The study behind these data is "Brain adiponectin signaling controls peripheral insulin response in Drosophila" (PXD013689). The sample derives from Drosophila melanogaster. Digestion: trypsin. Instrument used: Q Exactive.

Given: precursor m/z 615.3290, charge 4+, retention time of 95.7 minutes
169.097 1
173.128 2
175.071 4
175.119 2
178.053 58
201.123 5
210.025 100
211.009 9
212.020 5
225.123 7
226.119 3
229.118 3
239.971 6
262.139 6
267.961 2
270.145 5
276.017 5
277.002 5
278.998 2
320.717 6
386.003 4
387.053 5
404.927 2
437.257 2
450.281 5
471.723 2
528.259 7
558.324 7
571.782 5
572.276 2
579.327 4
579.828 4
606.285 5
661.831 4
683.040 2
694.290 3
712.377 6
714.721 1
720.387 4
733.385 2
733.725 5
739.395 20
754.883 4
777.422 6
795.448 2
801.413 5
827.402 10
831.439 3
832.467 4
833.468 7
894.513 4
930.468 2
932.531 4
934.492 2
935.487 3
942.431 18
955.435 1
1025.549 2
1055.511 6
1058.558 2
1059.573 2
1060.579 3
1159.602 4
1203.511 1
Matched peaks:
m/z 262.139: y2
m/z 558.324: y5
m/z 801.413: y7
m/z 1058.558: y9
m/z 1159.602: y10
m/z 661.831: y11^2+
m/z 754.883: y13^2+
m/z 720.387: y19^3+
m/z 739.395: y20^3+
m/z 571.782: y10-NH3^2+
m/z 225.123: b2-H2O
m/z 833.468: b8-H2O
m/z 932.531: b9-H2O
Suggested sequence: [Acetyl]-SLGNARPLVSVYTEKNEPAKDK
Assignment confidence: fairly confident
Modified residues: acetylation on the N-terminus; Molecular formula: C107H176N30O36; Theoretical neutral mass: 2457.2864 Da; Precursor mass error: +0.2 ppm